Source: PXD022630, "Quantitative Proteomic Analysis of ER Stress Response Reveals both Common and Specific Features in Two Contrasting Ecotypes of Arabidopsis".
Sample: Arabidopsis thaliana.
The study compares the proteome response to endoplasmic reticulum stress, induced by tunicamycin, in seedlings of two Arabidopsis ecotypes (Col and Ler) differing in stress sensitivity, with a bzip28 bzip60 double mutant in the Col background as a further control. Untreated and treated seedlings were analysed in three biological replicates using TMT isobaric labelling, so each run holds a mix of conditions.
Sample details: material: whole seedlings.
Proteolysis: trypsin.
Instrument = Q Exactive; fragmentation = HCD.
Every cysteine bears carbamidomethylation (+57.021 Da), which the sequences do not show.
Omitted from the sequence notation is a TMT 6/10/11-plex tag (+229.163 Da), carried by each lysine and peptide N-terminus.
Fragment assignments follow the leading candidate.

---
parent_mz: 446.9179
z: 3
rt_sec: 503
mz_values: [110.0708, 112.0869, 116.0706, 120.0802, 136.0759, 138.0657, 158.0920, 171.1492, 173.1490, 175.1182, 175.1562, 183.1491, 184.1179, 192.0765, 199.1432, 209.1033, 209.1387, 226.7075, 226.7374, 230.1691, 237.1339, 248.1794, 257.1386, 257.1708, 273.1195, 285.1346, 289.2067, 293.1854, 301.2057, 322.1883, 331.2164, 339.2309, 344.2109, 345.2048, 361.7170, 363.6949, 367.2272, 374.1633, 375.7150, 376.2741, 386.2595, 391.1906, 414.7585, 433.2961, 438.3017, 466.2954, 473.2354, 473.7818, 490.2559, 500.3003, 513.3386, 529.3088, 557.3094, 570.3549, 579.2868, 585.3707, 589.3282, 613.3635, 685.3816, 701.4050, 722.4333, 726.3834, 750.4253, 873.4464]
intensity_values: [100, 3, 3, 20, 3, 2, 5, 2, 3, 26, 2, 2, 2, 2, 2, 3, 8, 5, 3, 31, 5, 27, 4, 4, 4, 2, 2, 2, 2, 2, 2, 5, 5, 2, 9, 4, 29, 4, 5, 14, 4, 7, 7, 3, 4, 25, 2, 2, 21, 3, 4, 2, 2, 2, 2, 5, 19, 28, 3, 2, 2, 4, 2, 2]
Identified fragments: 175.1182 y1, 391.1906 y3, 490.2559 y4, 589.3282 y5, 726.3834 y6, 363.6949 y6^2, 873.4464 y7, 367.2272 b1, 184.1179 b1^2, 466.2954 b2, 613.3635 b3, 750.4253 b4, 375.7150 b4^2, 158.0920 y1-NH3, 273.1195 y2-NH3, 374.1633 y3-NH3, 473.2354 y4-NH3, 339.2309 a1, 438.3017 a2, 585.3707 a3, 722.4333 a4, 171.1492 internal-VV-CO, 199.1432 internal-VV, 209.1387 internal-HV-CO, 237.1339 internal-HV, 257.1386 internal-FH-CO, 285.1346 internal-FH, 110.0708 immonium H, 112.0869 immonium R-NH3, 120.0802 immonium F, 230.1691 cleaved tag
Rank 1: HVFHVVTDR
Reliability: high
Close rivals: nothing close
Mass error: -6.6 ppm | Explained intensity: 74% | Backbone bonds with an ion: 7 of 8 | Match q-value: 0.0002 | Neutral mass: 1337.732 Da | Stretches of unproven order: T7-D8